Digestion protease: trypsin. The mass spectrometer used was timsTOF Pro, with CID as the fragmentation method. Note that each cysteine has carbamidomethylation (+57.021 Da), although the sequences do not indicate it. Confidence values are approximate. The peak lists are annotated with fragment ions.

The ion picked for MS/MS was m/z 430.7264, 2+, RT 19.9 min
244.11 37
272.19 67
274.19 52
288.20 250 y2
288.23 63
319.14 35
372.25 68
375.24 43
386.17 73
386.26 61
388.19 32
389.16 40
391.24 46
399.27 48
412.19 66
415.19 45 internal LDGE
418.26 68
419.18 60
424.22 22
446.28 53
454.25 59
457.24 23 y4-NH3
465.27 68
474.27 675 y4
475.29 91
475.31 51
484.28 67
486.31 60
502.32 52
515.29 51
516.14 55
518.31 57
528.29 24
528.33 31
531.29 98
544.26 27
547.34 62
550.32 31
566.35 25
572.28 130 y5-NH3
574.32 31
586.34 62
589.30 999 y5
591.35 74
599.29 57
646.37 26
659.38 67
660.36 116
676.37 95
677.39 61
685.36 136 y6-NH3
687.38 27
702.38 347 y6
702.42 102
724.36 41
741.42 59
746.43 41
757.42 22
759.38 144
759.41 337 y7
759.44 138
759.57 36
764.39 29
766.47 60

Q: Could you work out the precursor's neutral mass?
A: The m/z less the proton mass (1.00728), all multiplied by 2, is 859.438 Da.

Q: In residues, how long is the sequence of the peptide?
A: The peptide is 8 residues long.

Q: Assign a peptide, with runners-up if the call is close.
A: TGLDGEIR
Reliability: 99%

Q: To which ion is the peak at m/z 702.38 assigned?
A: The peak at m/z 702.38 belongs to y6, i.e. the last 6 residues (LDGEIR), charge 1+.